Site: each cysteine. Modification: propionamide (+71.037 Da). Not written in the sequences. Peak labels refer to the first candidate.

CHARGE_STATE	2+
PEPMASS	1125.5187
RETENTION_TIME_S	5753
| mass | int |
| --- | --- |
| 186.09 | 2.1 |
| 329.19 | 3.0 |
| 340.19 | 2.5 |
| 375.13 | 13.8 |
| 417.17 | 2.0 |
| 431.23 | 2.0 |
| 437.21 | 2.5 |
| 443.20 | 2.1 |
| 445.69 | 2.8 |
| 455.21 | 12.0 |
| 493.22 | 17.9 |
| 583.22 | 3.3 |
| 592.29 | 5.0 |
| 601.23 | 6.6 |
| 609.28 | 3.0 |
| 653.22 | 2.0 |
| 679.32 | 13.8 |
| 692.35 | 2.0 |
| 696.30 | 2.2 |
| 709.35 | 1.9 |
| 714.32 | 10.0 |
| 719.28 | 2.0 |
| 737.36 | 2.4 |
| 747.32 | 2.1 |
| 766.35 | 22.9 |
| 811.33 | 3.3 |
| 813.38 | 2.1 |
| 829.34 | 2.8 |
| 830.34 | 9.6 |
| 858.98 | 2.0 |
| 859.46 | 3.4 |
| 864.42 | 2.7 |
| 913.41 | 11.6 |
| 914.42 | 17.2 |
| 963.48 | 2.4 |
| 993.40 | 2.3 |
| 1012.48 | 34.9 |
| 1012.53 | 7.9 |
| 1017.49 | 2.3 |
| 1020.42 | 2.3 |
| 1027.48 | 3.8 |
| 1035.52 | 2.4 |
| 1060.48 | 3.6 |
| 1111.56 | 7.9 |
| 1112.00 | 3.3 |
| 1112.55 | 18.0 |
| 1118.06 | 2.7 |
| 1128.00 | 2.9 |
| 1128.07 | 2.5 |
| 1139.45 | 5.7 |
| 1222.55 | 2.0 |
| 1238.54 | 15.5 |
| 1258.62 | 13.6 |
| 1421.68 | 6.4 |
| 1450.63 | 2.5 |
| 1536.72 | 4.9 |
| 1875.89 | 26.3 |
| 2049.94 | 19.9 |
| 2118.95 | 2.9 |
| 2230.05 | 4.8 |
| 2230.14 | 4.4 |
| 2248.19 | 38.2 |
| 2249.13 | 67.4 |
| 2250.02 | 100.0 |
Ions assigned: 493.22: y4, 592.29: y5 +V, 679.32: y6 +S, 766.35: y7 +S, 913.41: y8 +F, 1012.48: y9 +V, 1111.56: y10 +V, 1258.62: y11 +F, 1421.68: y12 +Y, 1536.72: y13 +D, 1875.89: y16 +PEL, 2049.94: y17 +C, 375.13: b3 +EAC, 601.23: b5 +PE, 714.32: b6 +L, 829.34: b7 +D, 1139.45: b9 +YF, 1238.54: b10 +V, 583.22: b5-18, 696.30: b6-18, 811.33: b7-18, 2250.02: prec, 340.19: int(PEL), 455.21: int(PELD)
Interpretation: EACPELDYFVVFSSVSCGR
Match confidence: firm, 99%
Runners-up: n/a
Modified residues: only the fixed ones; Elemental formula: C99H148N24O32S2; Monoisotopic mass: 2249.0133 Da; Cleavages seen: 13 of 18; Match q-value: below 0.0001; Observed mass: 2249.023 Da

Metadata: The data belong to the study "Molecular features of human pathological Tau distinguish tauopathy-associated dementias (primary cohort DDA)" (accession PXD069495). Biological source: Homo sapiens. Sample details: material: cerebral cortex; clinical group: chronic traumatic encephalopathy; extract: sarkosyl-insoluble fraction. Digest: trypsin. The mass spectrometer was timsTOF Pro.